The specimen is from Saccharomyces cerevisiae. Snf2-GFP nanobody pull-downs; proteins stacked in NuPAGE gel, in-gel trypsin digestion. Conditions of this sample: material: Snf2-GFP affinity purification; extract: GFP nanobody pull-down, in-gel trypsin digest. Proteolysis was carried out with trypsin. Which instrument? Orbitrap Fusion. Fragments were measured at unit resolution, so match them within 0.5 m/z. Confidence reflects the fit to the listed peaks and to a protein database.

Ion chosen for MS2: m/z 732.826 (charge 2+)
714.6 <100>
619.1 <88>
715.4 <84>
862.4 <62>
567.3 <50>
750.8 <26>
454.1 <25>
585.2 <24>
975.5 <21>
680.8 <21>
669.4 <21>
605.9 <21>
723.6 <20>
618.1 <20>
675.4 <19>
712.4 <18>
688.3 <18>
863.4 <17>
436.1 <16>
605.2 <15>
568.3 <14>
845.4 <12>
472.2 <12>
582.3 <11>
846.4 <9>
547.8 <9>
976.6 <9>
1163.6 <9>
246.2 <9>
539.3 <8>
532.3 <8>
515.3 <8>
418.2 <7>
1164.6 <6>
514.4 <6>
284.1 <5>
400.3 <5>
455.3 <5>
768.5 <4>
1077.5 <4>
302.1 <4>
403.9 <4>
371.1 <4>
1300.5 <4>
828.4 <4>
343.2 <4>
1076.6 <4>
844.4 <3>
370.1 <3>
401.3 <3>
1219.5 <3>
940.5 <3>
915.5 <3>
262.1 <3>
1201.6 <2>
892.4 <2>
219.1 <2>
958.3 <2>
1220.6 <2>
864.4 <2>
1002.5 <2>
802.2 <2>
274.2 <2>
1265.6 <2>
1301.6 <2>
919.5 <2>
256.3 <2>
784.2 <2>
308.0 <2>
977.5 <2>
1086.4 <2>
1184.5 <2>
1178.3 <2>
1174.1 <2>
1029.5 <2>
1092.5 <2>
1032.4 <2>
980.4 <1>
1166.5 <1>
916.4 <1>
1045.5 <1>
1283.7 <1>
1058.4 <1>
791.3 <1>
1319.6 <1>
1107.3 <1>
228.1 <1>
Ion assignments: 246.2 -> y2; 284.1 -> b2-18; 302.1 -> b2; 343.2 -> y3-18; 371.1 -> b3-18; 400.3 -> y4-18; 418.2 -> y4; 472.2 -> b4-18; 514.4 -> y5-18; 515.3 -> y5-17; 532.3 -> y5; 582.3 -> y11^2+; 585.2 -> b5-18; 619.1 -> y6; 723.6 -> precursor-18^2+; 828.4 -> b7-18; 844.4 -> y8-18; 845.4 -> y8-17; 862.4 -> y8; 863.4 -> y8 13C; 915.5 -> b8-18; 975.5 -> y9; 976.6 -> y9 13C; 1163.6 -> y11; 1164.6 -> y11 13C; 1201.6 -> b11-18; 1219.5 -> b11; 1220.6 -> b11 13C; 1300.5 -> b12-18
First choice: ED(+57.02)STIQDSNGDVK, 0.35; or E(+57.02)DSTIQDSNGDVK, 0.25; or (+57.02)-EDSTIQDSNGDVK, 0.15; or another sequence or form, 0.25
These differ only in where the modification sits.